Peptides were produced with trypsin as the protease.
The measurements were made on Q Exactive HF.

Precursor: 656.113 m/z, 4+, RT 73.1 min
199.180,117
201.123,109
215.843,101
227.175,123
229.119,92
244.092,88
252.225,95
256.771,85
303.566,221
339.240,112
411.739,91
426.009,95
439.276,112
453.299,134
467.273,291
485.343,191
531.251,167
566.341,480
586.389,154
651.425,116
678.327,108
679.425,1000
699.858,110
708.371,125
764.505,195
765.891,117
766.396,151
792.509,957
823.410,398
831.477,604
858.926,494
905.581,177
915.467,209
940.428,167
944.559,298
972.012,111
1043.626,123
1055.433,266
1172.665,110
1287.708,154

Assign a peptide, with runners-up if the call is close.
RPNVVLLLADDQDEVLGGMTPLKK, probability 99%

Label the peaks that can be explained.
679.425  b6
792.509  b7
831.477  y8
858.926  y16^2
566.341  b5
823.410  y15^2
944.559  y9
467.273  b4
915.467  y17^2
485.343  y4
905.581  b8
586.389  y5
1287.708  y12
766.396  y14^2 iso1
453.299  b8^2
708.371  y13^2
227.175  internal LL
1043.626  y10
199.180  internal LL-CO
765.891  y14^2
651.425  a6
439.276  a4
339.240  internal PLK
972.012  y18^2
1172.665  y11
699.858  y13-NH3^2
201.123  internal EV-CO
229.119  internal EV
244.092  internal DQ

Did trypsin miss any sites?
1 missed: after K23.

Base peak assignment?
m/z 679.425 corresponds to b6, i.e. the first 6 residues (RPNVVL), charge 1+.

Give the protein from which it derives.
N-acetylglucosamine-6-sulfatase (GNS, Q1LZH9), residues 54 to 77.

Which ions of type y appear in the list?
y4, y5, y8, y9, y10, y11, y12, y13, y14, y15, y16, y17 and y18.